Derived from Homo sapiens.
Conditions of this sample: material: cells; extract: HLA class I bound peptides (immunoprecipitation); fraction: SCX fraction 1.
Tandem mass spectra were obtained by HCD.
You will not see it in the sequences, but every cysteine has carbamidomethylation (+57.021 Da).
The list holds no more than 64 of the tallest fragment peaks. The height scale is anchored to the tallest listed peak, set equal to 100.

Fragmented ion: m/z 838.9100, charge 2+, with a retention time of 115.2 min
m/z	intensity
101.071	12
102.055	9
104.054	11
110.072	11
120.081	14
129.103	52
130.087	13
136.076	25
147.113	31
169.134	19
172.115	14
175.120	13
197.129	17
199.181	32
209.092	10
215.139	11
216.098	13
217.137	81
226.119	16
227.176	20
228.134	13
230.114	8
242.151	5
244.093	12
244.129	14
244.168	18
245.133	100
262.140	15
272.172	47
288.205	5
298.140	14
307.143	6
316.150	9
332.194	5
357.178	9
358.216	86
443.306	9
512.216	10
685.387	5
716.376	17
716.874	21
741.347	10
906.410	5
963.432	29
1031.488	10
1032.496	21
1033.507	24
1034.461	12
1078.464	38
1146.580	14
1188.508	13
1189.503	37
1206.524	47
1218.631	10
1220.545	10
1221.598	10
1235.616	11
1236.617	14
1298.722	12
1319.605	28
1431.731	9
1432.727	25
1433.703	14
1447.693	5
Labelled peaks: 147.113 (y1 +K) | 262.140 (y2 +D) | 906.410 (y8) | 963.432 (y9 +G) | 1078.464 (y10 +D) | 1206.524 (y11 +Q) | 1319.605 (y12 +I) | 245.133 (b2 +MI) | 358.216 (b3 +L) | 129.103 (y1-H2O) | 130.087 (y1-NH3) | 244.129 (y2-H2O) | 1188.508 (y11-H2O) | 1189.503 (y11-NH3) | 217.137 (a2) | 199.181 (int(IL-CO)) | 216.098 (int(SQ)) | 227.176 (int(IL)) | 242.151 (int(IQ)) | 244.093 (int(QD)) | 357.178 (int(IQD)) | 101.071 (Q immonium) | 104.054 (M immonium)
Ranked matches:
- MILIQDGSQN[+0.9840]TNVDK	40%
- MILIQDGSQ[+0.9840]NTNVDK	35%
- MILIQDGSQNTN[+0.9840]VDK	20%